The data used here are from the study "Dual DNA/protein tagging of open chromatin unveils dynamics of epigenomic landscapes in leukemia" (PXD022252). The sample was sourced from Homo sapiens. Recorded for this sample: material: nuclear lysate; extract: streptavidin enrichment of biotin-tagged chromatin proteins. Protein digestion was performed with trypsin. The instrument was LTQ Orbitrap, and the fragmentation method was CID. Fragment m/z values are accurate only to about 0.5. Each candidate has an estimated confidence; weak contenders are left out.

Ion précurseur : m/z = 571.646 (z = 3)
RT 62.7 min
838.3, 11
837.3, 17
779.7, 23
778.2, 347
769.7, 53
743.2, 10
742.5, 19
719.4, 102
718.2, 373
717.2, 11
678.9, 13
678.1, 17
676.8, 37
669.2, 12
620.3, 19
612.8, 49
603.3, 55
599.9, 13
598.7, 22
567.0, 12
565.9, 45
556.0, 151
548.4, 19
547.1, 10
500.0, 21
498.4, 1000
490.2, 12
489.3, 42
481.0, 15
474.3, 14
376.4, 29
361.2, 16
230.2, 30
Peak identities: 376.4 (y1); 498.4 (y6^2); 556.0 (y7^2); 676.8 (y9^2); 603.3 (b3); 718.2 (b4); 612.8 (b8^2); 565.9 (parent-H2O^3); 719.4 (b4 isotope)
Candidate peptides:
1) [+229.1629]-MIEDLQNELK[+229.1629] and a sodium ion in place of a proton (+21.982 Da), position not fixed by the fragments | 0.90
Organism: Homo sapiens
Precursor neutral mass: 1711.916 Da